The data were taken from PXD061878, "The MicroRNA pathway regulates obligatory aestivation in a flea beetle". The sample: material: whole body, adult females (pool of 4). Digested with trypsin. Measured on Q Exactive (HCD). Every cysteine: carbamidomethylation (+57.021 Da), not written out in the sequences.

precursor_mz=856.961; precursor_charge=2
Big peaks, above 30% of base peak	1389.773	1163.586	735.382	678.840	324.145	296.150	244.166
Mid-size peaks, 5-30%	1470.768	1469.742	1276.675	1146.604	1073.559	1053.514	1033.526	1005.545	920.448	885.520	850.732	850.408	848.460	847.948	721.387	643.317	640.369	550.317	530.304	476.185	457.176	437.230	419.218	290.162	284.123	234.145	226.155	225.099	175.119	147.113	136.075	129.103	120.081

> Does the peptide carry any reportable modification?
No, there is none to report.

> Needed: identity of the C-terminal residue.
Lysine, K.

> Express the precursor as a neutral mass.
Take the m/z, subtract 1.00728, multiply what remains by 2, and you get 1711.907 Da.

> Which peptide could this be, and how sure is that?
HWLLGDTLHPDAIPK
Estimated probability: 0.99

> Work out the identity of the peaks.
129.103 y1-H2O, 147.113 y1, 226.155 y2-H2O, 244.166 y2, 284.123 int(PDA), 296.150 a2, 324.145 b2, 419.218 b3-H2O, 437.230 b3, 550.317 b4, 640.369 y6, 643.317 b11++, 678.840 b12++, 735.382 b13++, 847.948 precursor-H2O++, 848.460 precursor-NH3++, 1073.559 b9, 1163.586 y11, 1276.675 y12, 1389.773 y13, 1469.742 b13

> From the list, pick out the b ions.
b2, b3, b4, b9, b11, b12 and b13.